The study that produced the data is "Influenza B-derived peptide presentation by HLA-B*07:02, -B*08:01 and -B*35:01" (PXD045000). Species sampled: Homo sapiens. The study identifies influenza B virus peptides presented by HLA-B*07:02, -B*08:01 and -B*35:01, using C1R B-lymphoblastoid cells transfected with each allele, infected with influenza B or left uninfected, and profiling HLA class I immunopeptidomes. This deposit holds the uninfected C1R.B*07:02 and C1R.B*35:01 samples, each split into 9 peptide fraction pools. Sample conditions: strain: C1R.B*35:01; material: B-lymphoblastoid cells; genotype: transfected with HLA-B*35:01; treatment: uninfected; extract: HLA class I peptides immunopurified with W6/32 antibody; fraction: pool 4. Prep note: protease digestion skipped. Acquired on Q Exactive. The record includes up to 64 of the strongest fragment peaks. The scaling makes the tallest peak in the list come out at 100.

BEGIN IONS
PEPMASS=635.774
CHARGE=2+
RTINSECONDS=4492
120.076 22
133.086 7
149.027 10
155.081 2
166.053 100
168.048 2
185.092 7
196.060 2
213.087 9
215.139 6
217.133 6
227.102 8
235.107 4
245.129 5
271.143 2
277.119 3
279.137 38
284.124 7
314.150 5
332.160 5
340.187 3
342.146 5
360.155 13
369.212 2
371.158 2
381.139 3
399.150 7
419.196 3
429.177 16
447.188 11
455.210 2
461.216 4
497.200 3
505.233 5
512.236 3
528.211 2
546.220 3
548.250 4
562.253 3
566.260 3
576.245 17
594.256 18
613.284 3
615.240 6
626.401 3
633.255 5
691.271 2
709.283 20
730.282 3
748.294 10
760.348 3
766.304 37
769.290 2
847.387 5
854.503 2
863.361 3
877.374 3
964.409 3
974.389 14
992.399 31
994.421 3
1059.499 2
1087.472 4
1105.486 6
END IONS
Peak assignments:
166.053 → y1 +M[Oxidation]
279.137 → y2 +I
505.233 → y4 +PE
562.253 → y5 +G
213.087 → b2 +DP
360.155 → b3 +F
447.188 → b4 +S
594.256 → b5 +F
709.283 → b6 +D
766.304 → b7 +G
863.361 → b8 +P
992.399 → b9 +E
1105.486 → b10 +I
215.139 → y2-CH4SO
613.284 → y6-CH4SO
760.348 → y7-CH4SO
847.387 → y8-CH4SO
342.146 → b3-H2O
429.177 → b4-H2O
576.245 → b5-H2O
691.271 → b6-H2O
748.294 → b7-H2O
974.389 → b9-H2O
1087.472 → b10-H2O
185.092 → a2
332.160 → a3
566.260 → a5
964.409 → a9
155.081 → int(GP)
217.133 → int(PF-CO)
227.102 → int(PE)
235.107 → int(FS)
245.129 → int(PF)
284.124 → int(GPE)
340.187 → int(PEI)
399.150 → int(DGPE)
497.200 → int(FSFD)
Proposed sequence: DPFSFDGPEIM[Oxidation]
Match confidence: 0.99
Calculated mass: 1269.5224 Da
Explained intensity: 80%
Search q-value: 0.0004
Protein match: Nucleosome assembly protein 1-like 1 (NAP1L1, P55209)
Location: 243-253
Observed mass: 1269.533 Da
Order taken from the database: D1-P2